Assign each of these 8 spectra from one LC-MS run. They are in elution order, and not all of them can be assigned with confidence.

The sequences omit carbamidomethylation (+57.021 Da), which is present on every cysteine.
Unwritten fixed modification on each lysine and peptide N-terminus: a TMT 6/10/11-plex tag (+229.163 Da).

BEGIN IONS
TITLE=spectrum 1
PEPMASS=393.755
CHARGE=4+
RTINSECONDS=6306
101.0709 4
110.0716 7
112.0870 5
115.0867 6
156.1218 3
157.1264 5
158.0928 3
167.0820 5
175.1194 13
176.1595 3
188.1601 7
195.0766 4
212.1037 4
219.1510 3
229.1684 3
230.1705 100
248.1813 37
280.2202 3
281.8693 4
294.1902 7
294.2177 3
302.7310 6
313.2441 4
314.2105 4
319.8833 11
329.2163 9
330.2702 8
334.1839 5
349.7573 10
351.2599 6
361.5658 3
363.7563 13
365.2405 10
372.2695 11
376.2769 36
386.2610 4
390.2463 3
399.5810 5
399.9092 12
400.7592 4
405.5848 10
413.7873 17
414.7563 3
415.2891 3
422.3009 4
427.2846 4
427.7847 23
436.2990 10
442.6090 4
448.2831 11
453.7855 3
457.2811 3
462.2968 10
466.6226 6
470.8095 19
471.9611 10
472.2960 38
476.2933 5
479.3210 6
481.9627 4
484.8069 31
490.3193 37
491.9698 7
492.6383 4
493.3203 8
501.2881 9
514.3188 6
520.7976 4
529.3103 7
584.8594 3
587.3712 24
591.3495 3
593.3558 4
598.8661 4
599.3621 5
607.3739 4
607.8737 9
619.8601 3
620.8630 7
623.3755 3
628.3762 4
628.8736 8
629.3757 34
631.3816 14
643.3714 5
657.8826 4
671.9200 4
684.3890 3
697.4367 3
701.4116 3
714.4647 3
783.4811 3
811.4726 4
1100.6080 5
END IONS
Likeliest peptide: KRQNPNK
Est. probability: 0.99
Explained peaks: imm(Q) 101.0709, imm(R-NH3) 112.0870, intact tag 230.1705, y3++ 294.1902, b1++ 294.2177, b4+++ 329.2163, b5+++ 361.5658, b2-NH3++ 363.7563, b2++ 372.2695, y1 376.2769, b6+++ 399.5810, b3-NH3++ 427.7847, b3++ 436.2990, b4-NH3++ 484.8069, y2 490.3193, b4++ 493.3203, y3 587.3712, b6++ 598.8661, b6++ isotope 599.3621, y4-NH3 684.3890, y4 701.4116

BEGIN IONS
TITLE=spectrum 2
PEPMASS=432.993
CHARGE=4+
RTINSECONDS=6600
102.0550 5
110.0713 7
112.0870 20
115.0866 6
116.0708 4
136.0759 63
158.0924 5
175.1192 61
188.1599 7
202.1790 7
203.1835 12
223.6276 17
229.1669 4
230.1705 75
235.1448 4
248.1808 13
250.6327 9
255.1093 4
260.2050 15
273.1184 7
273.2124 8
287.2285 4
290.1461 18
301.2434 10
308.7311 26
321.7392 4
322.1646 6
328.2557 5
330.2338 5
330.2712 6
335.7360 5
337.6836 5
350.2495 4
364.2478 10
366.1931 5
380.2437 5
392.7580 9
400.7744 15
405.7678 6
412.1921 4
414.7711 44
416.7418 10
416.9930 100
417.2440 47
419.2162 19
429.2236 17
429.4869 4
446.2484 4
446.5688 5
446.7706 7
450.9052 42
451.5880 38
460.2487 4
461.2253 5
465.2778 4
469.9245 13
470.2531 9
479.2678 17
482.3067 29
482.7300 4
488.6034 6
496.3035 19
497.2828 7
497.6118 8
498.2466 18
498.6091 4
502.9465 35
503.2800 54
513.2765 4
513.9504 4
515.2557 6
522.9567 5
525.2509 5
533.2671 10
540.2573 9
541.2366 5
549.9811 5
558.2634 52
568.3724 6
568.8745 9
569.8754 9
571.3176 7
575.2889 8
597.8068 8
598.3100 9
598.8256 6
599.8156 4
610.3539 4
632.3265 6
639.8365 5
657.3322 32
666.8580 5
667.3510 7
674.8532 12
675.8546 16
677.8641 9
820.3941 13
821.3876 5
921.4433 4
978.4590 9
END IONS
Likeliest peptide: M(+15.99)KGTYVERDR
Est. probability: 0.99
Explained peaks: imm(E) 102.0550, imm(R-NH3) 112.0870, imm(Y) 136.0759, y1-NH3 158.0924, y1 175.1192, y3++ 223.6276, intact tag 230.1705, y2-NH3 273.1184, y2 290.1461, y5++ 337.6836, precursor-CH4SO++++ 416.9930, precursor-CH4SO++++ isotope 417.2440, y6++ 419.2162, y3-NH3 429.2236, y3 446.2484, b4++ 446.7706, y9+++ 451.5880, y7-NH3++ 461.2253, y8++ 498.2466, y4-NH3 558.2634, y4 575.2889, y5-NH3 657.3322, y6-NH3 820.3941, y7-NH3 921.4433, y8-NH3 978.4590

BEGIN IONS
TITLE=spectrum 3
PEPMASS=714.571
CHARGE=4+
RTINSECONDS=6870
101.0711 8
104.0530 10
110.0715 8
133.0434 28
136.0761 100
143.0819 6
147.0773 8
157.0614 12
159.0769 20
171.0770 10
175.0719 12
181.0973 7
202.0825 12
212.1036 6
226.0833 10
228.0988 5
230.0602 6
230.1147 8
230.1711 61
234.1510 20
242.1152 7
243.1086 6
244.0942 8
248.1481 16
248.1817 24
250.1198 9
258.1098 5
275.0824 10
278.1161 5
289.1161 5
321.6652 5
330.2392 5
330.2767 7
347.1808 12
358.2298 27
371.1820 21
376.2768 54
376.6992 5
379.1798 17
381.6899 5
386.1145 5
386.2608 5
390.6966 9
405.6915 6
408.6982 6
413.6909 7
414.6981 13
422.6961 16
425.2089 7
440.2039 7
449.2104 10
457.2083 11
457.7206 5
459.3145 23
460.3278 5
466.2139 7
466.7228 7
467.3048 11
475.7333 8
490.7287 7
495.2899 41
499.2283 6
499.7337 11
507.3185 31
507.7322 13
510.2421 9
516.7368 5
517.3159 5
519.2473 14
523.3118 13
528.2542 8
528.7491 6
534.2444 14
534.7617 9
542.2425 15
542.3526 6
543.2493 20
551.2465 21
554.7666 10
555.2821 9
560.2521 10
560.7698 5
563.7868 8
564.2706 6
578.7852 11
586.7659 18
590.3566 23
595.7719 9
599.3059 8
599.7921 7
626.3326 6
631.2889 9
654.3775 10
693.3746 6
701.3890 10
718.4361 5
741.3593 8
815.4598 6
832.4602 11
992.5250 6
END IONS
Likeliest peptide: QHM(+15.99)DSSTSAASSSNYCNQM(+15.99)MK
Est. probability: 0.60
Other possibilities: QHM(+15.99)DSSTSAASSSNYCNQMM(+15.99)K (0.40)
Explained peaks, assuming the first: imm(Q) 101.0711, imm(M) 104.0530, imm(H) 110.0715, imm(C(cam)) 133.0434, imm(Y) 136.0761, int SAA-H2O 212.1036, int SAA 230.1147, intact tag 230.1711, b2++ 248.1481, int SSN 289.1161, b3++ 321.6652, b1 358.2298, y1 376.2768, b4++ 379.1798, b5-H2O++ 413.6909, b5++ 422.6961, b6-H2O++ 457.2083, b6++ 466.2139, b2 495.2899, y2 507.3185, b7-H2O++ 507.7322, b7++ 516.7368, y6++ 528.7491, b8-H2O++ 551.2465, b8++ 560.2521, b9-H2O++ 586.7659, y3-CH4SO 590.3566, b9++ 595.7719, b10++ 631.2889, y5-CH4SO 832.4602

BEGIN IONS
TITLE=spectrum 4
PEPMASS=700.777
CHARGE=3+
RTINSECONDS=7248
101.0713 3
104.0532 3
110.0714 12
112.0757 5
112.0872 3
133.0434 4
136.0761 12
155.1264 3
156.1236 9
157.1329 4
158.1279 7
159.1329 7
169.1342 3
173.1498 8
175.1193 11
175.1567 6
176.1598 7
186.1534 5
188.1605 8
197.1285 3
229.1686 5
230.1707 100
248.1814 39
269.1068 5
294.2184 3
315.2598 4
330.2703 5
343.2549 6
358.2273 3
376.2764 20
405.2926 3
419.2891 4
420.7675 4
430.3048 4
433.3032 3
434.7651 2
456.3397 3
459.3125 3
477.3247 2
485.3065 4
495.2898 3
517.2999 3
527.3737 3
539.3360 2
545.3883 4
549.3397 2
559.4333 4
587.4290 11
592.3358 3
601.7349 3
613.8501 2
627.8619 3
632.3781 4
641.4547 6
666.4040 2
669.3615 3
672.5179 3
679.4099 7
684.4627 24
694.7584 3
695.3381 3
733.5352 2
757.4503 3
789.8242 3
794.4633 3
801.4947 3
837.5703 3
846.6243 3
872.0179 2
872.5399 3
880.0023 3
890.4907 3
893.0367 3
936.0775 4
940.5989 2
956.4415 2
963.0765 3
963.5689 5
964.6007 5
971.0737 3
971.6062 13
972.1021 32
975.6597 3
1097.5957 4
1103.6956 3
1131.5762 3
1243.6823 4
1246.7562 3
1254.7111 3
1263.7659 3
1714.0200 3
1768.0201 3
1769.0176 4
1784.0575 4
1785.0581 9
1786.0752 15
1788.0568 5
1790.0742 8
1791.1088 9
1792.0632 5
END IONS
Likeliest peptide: KLHCQELKK
Est. probability: 0.90
Explained peaks: imm(Q) 101.0713, imm(H) 110.0714, imm(C(cam)) 133.0434, intact tag 230.1707, b1++ 294.2184, y1 376.2764, b3++ 419.2891, a1 559.4333, b1 587.4290, b6++ 627.8619, y6++ 632.3781, a2 672.5179, y2 733.5352, y8++ 757.4503, b3 837.5703, y3 846.6243, y4 975.6597, b6 1254.7111, y6 1263.7659

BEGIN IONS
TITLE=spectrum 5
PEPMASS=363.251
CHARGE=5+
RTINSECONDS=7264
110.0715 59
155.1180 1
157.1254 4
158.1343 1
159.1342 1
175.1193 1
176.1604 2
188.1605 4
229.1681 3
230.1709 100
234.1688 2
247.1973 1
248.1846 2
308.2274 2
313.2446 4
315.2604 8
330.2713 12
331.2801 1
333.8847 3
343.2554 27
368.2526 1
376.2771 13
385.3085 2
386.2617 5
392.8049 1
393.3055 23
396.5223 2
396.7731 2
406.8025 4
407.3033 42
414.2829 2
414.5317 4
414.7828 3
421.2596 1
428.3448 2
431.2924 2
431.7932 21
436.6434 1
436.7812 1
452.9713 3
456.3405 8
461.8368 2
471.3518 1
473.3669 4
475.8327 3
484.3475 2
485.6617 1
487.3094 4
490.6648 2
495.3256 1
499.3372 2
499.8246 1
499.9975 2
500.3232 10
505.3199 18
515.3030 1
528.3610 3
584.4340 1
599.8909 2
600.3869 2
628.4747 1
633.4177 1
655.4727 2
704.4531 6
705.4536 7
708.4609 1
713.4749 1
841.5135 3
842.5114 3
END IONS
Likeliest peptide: LLKHKEK
Est. probability: 0.99
Explained peaks: imm(H) 110.0715, intact tag 230.1709, a1 315.2604, y4+++ 333.8847, b1 343.2554, y1 376.2771, b3++ 407.3033, a2 428.3448, y3++ 431.7932, b5+++ 436.6434, y5+++ 452.9713, b2 456.3405, int LK 471.3518, b4++ 475.8327, y2-H2O 487.3094, y6+++ 490.6648, int KH 495.3256, y4++ 500.3232, y2 505.3199

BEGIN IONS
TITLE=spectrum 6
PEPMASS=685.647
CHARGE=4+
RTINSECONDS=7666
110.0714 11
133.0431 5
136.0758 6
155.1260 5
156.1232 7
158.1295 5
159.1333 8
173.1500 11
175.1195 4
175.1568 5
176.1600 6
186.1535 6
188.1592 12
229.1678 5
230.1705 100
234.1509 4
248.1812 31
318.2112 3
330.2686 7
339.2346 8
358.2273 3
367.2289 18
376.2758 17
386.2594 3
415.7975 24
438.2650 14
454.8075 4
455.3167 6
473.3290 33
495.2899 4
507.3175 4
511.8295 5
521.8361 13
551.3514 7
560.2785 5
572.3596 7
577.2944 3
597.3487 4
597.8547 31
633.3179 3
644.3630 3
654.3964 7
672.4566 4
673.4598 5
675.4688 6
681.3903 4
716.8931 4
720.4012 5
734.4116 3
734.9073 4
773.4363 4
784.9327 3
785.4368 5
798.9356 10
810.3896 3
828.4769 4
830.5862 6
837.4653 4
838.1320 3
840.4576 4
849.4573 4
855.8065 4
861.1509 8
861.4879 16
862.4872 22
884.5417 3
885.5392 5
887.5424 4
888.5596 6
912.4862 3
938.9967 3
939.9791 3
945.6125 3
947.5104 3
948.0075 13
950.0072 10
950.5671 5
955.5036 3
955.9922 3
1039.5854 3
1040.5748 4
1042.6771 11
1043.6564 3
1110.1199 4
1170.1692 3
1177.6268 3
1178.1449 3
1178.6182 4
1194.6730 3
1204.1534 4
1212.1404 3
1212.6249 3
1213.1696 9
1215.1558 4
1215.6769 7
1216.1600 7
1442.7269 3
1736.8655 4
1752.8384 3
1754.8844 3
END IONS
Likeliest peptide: HALKNGDICETPDKPK
Est. probability: 0.99
Explained peaks: imm(H) 110.0714, imm(C(cam)) 133.0431, intact tag 230.1705, a1 339.2346, b1 367.2289, y1 376.2758, y3++ 415.7975, b2 438.2650, b4++ 454.8075, y2-H2O 455.3167, y2 473.3290, b5++ 511.8295, y5++ 521.8361, b3 551.3514, y6++ 572.3596, b7++ 597.8547, b8++ 654.3964, precursor-NH3++++ 681.3903, y8++ 716.8931, b9++ 734.4116, b9++ isotope 734.9073, y9++ 773.4363, b10++ 798.9356, y3 830.5862, b11-H2O++ 840.4576, b11++ 849.4573, y4 945.6125, b13++ 955.5036

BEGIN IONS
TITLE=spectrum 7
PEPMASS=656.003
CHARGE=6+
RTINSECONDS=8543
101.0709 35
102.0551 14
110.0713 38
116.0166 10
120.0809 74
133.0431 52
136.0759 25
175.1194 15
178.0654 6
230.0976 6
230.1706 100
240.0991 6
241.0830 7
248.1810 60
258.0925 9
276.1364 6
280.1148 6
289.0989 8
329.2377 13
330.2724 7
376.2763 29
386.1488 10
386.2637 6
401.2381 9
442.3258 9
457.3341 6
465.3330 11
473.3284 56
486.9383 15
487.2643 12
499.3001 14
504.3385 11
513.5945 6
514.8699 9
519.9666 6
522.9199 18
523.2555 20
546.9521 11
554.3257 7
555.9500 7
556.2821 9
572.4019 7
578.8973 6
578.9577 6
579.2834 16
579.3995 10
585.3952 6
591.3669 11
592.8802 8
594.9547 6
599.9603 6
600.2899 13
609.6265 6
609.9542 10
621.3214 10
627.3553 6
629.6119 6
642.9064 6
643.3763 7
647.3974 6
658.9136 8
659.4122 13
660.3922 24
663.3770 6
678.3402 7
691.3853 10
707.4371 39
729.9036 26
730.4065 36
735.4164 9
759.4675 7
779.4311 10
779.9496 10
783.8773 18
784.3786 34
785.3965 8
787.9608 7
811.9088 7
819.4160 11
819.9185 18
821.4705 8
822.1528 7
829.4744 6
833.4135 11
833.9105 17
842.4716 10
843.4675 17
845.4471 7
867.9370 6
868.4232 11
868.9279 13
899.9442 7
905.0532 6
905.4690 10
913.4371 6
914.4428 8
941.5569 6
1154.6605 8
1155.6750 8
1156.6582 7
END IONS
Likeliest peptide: VLCQDGHRCPNVCFQECQPCQVKVPK
Est. probability: 0.99
Explained peaks: imm(Q) 101.0709, imm(E) 102.0551, imm(H) 110.0713, imm(F) 120.0809, imm(C(cam)) 133.0431, intact tag 230.1706, b1 329.2377, y1 376.2763, int CQP 386.1488, y6+++ 386.2637, b2 442.3258, y4++ 465.3330, y2 473.3284, y5++ 514.8699, b11+++ 522.9199, b11+++ isotope 523.2555, b12+++ 555.9500, b12+++ isotope 556.2821, y3 572.4019, y6++ 578.8973, int QVK 585.3952, y7++ 658.9136, y7++ isotope 659.4122, b9++ 678.3402, y8++ 707.4371, b4 730.4065, b11++ 783.8773, b11++ isotope 784.3786, b12++ 833.4135, b12++ isotope 833.9105, b5 845.4471, b13++ 913.4371

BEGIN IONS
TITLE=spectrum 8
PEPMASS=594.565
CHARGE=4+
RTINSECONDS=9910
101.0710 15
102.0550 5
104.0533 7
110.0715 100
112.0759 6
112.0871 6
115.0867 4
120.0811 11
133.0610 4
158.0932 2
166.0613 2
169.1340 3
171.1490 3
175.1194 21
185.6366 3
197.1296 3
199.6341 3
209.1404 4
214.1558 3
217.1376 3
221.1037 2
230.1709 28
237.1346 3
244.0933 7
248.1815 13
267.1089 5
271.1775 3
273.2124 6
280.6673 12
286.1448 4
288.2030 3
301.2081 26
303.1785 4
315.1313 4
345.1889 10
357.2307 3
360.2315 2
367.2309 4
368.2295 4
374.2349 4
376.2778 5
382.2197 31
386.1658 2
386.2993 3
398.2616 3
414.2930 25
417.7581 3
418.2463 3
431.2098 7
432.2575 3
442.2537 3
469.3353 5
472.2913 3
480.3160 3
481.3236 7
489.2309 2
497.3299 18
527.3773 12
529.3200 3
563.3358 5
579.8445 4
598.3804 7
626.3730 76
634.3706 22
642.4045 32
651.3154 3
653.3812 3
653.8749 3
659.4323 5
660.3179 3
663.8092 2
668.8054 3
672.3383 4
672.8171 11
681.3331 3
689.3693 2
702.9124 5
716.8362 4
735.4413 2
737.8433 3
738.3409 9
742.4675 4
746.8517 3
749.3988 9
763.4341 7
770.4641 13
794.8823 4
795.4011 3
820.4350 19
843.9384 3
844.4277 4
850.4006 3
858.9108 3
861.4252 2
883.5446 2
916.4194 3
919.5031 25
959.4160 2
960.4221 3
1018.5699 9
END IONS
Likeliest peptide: ALLDQLMGTARDGDETRQR
Est. probability: 0.99
Explained peaks: imm(Q) 101.0710, imm(E) 102.0550, imm(M) 104.0533, imm(R-NH3) 112.0871, y1-NH3 158.0932, y1 175.1194, intact tag 230.1709, a1 273.2124, y4++ 280.6673, b1 301.2081, y2 303.1785, y5++ 345.1889, a2 386.2993, b2 414.2930, y7++ 431.2098, y3-NH3 442.2537, b3 527.3773, b4 642.4045, y5-NH3 672.3383, y12-NH3++ 672.8171, y12++ 681.3331, y5 689.3693, y13-H2O++ 737.8433, y13-NH3++ 738.3409, a5 742.4675, y13++ 746.8517, b12-NH3++ 749.3988, b5 770.4641, y14-NH3++ 794.8823, b14++ 843.9384, y15-NH3++ 858.9108, y7 861.4252, b6 883.5446, y16-NH3++ 916.4194, y8-NH3 959.4160, y8-NH3 isotope 960.4221
Apparently also in the isolation window: APVEHVVADAGAFLR/3 at m/z 594.34, with y2 288.2030, b2 398.2616, b3 497.3299, y5 563.3358, b4 626.3730, y6 634.3706, b5 763.4341, y8 820.4350, y9 919.5031, y10 1018.5699

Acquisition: Sample from Mus musculus. 4xS1m aptamer RNA affinity pulldown from cryomilled lysates, RNase A elution, reduction/alkylation, trypsin digestion, C18 desalting, TMT 6plex labelling; nano-UPLC C18 180 min gradient, Orbitrap Elite data-dependent top-15 HCD. The protease here was trypsin. Setup: LTQ Orbitrap Elite, HCD.